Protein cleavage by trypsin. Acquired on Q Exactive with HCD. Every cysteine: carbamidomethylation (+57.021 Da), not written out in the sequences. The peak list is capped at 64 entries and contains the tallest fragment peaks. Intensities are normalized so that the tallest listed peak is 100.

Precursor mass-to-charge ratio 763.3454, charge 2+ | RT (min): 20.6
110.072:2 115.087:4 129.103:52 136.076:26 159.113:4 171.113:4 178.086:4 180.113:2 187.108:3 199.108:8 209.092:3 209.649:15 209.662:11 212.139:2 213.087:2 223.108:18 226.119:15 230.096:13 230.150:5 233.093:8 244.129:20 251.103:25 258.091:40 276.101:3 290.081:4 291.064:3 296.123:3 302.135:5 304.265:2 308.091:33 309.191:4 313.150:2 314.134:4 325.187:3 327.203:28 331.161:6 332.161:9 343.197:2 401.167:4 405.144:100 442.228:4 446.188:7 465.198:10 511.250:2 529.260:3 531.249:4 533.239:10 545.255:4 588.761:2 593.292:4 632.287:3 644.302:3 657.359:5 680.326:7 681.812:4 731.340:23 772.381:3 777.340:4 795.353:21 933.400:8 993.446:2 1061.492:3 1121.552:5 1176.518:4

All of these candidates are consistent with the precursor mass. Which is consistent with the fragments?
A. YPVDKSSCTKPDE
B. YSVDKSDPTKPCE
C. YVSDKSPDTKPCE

YSVDKSDPTKPCE, choice B. Matching the b and y ions to the spectrum gives 1 for A, 17 for B and 15 for C.

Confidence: confident, 99%
Labelled peaks: 136.076 imm. Y; 159.113 int(SV-CO); 171.113 int(PT-CO); 187.108 int(SV); 199.108 int(PT); 212.139 int(TK-H2O); 213.087 int(DP); 223.108 a2; 230.096 int(PC-CO); 230.150 int(TK); 233.093 b2-H2O; 244.129 int(DK); 251.103 b2; 258.091 int(PC); 290.081 y2-H2O; 296.123 int(DPT-H2O); 302.135 int(SVD); 308.091 y2; 309.191 int(PTK-H2O); 313.150 int(DKS-H2O); 314.134 int(DPT); 327.203 int(PTK); 331.161 int(DKS); 332.161 b3-H2O; 343.197 int(VDK); 401.167 int(SDPT); 405.144 y3; 442.228 int(DPTK); 446.188 int(DKSD); 465.198 b4; 531.249 y9^2; 533.239 y4; 588.761 y10^2; 593.292 b5; 680.326 b6; 681.812 y12^2; 731.340 y6; 777.340 b7-H2O; 795.353 b7; 933.400 y8; 993.446 b9; 1061.492 y9; 1121.552 b10; 1176.518 y10